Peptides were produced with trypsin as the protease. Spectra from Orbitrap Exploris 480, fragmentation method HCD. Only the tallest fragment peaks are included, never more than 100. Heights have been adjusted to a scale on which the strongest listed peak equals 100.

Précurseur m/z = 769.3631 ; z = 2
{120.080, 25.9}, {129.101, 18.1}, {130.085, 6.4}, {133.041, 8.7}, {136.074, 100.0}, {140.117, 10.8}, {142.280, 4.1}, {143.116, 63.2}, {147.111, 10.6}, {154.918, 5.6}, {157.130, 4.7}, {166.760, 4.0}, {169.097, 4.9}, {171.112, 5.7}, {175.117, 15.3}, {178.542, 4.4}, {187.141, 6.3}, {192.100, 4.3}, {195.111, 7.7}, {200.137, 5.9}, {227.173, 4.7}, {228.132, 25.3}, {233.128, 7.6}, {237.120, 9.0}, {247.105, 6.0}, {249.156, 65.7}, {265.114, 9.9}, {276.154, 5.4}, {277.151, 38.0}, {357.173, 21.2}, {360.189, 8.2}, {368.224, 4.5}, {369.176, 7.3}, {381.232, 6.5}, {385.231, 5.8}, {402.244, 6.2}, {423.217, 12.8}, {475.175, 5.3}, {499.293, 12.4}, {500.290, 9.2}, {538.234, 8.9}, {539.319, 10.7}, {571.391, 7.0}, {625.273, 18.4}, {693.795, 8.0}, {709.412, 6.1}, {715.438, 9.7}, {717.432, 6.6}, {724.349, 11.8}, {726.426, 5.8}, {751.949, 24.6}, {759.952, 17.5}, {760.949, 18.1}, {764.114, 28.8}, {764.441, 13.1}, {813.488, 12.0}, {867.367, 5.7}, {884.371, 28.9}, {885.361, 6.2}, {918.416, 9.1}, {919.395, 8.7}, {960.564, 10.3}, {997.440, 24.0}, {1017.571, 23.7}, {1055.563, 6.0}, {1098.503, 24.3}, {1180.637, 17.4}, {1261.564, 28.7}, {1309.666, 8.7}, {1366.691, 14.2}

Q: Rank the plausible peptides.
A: YLYTLC(cam)VSDFEK
Probability correct: 99%
Close rivals: none in contention

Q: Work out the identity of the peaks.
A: 120.080 immonium F; 129.101 y1-H2O; 130.085 y1-NH3; 133.041 immonium C(cam); 136.074 immonium Y; 147.111 y1; 249.156 a2; 276.154 y2; 277.151 b2; 423.217 y3; 625.273 y5; 724.349 y6; 884.371 y7; 1098.503 y9; 1261.564 y10

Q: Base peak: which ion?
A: The peak at m/z 136.074 comes from immonium Y, that is, the immonium ion of tyrosine.